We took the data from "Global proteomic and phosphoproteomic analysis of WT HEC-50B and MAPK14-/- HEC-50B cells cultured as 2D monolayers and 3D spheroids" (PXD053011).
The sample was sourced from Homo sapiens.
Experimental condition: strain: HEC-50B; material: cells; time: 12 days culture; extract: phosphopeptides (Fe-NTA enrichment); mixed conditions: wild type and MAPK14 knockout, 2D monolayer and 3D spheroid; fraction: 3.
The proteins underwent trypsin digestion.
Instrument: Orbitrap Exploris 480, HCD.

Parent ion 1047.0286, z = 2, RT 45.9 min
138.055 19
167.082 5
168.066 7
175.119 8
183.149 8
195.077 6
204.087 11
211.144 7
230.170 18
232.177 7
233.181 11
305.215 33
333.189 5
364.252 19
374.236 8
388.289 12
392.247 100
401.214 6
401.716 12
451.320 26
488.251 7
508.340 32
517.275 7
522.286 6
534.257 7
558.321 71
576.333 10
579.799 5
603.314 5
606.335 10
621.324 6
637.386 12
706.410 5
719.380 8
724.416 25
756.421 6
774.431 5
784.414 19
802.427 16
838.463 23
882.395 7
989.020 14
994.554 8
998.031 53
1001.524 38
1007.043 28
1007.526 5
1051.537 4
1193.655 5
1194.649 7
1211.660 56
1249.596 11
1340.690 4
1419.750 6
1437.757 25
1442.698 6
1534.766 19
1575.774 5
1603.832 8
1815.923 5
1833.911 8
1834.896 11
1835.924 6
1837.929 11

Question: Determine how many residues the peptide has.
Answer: 13 amino acid residues.

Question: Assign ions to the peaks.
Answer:
- 183.15: internal-PI-CO
- 211.14: internal-PI
- 305.22: tag ion
- 364.25: a1
- 392.25: b1
- 451.32: y1
- 488.25: internal-PIYN
- 508.34: y2
- 558.32: b3-H3PO4
- 606.34: y8++
- 637.39: y3
- 706.41: y4-H2O
- 719.38: y10++
- 724.42: y4
- 784.41: b5-H3PO4
- 802.43: y12-H3PO4++
- 838.46: y5
- 882.40: b5
- 994.55: b7-H3PO4
- 998.03: p-H3PO4++
- 1001.52: y6
- 1193.66: y8-H2O
- 1194.65: y8-H2O isotope
- 1211.66: y8
- 1340.69: y9
- 1419.75: y10-H2O
- 1437.76: y10
- 1603.83: y12-H3PO4

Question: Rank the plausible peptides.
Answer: {"[+304.2071]-SPS[+79.9663]PEPIYNSEGK[+304.2071]": "99%"}

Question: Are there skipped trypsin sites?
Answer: No site was missed.